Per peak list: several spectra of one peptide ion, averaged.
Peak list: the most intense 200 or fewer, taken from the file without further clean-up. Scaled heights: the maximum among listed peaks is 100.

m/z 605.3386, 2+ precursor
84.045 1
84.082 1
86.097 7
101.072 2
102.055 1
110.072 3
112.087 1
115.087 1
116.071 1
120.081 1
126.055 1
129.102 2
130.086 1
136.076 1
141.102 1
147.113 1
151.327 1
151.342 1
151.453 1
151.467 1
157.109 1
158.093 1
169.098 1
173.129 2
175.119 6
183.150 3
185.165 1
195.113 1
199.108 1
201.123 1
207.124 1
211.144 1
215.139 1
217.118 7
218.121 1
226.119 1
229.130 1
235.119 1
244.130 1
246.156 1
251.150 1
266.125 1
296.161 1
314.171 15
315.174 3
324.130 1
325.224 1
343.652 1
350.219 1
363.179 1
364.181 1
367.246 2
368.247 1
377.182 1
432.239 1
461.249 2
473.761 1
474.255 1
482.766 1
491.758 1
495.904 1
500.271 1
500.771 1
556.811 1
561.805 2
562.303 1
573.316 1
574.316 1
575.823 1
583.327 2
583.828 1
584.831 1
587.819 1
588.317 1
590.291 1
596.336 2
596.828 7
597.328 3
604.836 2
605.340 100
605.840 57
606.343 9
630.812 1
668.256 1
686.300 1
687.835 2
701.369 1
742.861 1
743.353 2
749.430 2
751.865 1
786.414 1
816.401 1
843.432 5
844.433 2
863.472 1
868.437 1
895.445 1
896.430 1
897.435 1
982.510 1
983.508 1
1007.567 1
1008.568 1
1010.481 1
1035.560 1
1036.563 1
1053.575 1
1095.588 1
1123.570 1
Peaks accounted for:
605.340	precursor²⁺
605.840	precursor²⁺ M+1
606.343	precursor²⁺ M+2
86.097	imm L/I
596.828	precursor-NH3²⁺
175.119	y1
843.432	y8
597.328	precursor-NH3²⁺ M+1
183.150	a2
367.246	b3
596.336	precursor-H2O²⁺
461.249	y4
844.433	y8 M+1
749.430	b7
982.510	y9-NH3
211.144	b2
500.271	y9²⁺
1035.560	b10
112.087	imm R-NH3
786.414	y7
84.045	imm E-H2O
1007.567	a10
158.093	y1-NH3
1036.563	b10 M+1
350.219	b3-NH3
246.156	y2
432.239	b8²⁺
1095.588	y10-NH3
473.761	b9-H2O²⁺
556.811	y10²⁺
863.472	b8
157.109	y1-H2O
491.758	y9-NH3²⁺
474.255	b9-NH3²⁺
983.508	y9-NH3 M+1
102.055	imm E
500.771	y9²⁺ M+1
482.766	b9²⁺
1008.568	a10 M+1
229.130	y2-NH3
590.291	y5
368.247	b3 M+1
Sequences that fit:
1. PLRGPVENTAR (prob. 99%)
Mods: none; Monoisotopic mass: 1208.6626 Da; Share of listed intensity explained: 73%; Protein match: GMP reductase (guaC, P60560); Organism: Escherichia coli

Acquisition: Derived from Escherichia coli. Fragmentation | HCD.